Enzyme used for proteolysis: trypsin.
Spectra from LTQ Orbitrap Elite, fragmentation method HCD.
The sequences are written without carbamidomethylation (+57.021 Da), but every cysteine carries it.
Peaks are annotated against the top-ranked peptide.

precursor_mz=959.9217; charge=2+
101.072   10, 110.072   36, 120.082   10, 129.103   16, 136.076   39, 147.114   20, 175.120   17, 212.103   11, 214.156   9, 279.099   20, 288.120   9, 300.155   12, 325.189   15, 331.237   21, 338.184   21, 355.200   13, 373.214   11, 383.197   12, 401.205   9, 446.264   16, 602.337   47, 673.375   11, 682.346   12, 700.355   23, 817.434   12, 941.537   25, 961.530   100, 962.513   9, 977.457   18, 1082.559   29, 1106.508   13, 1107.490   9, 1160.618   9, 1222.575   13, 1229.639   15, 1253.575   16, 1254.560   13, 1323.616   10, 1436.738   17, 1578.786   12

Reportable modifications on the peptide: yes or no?
Negative.

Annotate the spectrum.
Q immonium = 101.072, F immonium = 120.082, y1-H2O = 129.103, Y immonium = 136.076, y1 = 147.114, b2 = 279.099, internal PNL = 325.189, y5 = 602.337, y6 = 673.375, y8 = 817.434, y9 = 977.457, y10 = 1106.508, y11 = 1253.575

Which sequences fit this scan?
YDTSAQFECGSAPNLMK 0.99

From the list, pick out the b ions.
b2.

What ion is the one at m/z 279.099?
The signal at m/z 279.099 corresponds to b2, namely the first 2 residues (YD), charge 1+.